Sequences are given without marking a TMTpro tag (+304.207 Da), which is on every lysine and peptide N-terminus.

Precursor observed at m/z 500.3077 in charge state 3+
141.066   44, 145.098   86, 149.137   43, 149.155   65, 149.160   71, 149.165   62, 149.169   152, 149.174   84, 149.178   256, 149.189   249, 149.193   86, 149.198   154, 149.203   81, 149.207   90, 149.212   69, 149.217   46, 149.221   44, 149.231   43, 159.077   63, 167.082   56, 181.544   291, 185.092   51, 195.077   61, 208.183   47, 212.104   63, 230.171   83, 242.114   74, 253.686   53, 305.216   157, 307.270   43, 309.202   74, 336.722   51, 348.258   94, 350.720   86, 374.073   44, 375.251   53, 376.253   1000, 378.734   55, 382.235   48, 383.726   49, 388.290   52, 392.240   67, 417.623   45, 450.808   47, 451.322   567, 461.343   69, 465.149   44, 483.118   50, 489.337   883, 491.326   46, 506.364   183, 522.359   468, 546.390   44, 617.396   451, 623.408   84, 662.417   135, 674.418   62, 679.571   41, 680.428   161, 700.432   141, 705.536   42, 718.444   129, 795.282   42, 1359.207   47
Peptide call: ALQTTGTAK - very strong
Monoisotopic mass: 1497.9012 Da | Mass error: +0.1 ppm | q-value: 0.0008 | Organism: Mus musculus | Neutral mass: 1497.901 Da | Stretches of unproven order: none
Interpreted peaks:
- 376.253: b1
- 489.337: b2
- 451.322: y1
- 522.359: y2
- 617.396: b3
- 680.428: y4
- 305.216: whole tag
- 700.432: b4-18
- 662.417: y4-18
- 718.444: b4
- 348.258: a1
- 623.408: y3
- 461.343: a2
- 159.077: internal TG
- 382.235: y5-18(2+)
- 141.066: internal TG-18

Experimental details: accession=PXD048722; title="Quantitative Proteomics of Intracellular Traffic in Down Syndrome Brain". Sample organism: Mus musculus. The study asks whether chronic fluoxetine treatment in young adulthood changes the synaptic proteome of the cerebral cortex in the Ts65Dn Down syndrome mouse model compared with euploid littermates. Male trisomic and euploid mice received fluoxetine or water from 28 to 88 days of age (4 per group), and synaptic fractions were compared by multiplexed quantitative proteomics. Conditions of this sample: strain: Ts65Dn x B6C3F1 offspring; material: cerebral cortex synaptic fraction; extract: Triton-insoluble synaptic fraction. Digestion enzyme: trypsin. Instrument of acquisition: Orbitrap Fusion.